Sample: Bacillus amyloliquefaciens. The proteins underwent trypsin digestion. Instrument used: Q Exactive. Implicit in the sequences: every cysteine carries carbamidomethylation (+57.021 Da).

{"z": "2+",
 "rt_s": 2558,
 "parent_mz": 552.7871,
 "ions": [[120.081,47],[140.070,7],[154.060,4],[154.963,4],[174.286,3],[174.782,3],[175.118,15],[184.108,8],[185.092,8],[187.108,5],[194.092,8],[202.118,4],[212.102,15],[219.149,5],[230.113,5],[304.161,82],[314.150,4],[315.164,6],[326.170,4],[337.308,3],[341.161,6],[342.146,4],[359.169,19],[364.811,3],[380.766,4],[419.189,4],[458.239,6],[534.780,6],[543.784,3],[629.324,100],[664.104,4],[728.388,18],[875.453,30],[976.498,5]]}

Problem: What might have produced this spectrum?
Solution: QTFVPIDER (0.99)

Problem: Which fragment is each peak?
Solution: 120.081 = imm(F) | 175.118 = y1 | 202.118 = a2 | 212.102 = b2-H2O | 230.113 = b2 | 304.161 = y2 | 315.164 = y5++ | 326.170 = int. PID | 359.169 = b3-H2O | 419.189 = y3 | 458.239 = b4-H2O | 543.784 = precursor-H2O++ | 629.324 = y5 | 728.388 = y6 | 875.453 = y7 | 976.498 = y8

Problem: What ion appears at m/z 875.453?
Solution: What appears at m/z 875.453 is y7, namely the last 7 residues (FVPIDER), charge 1+.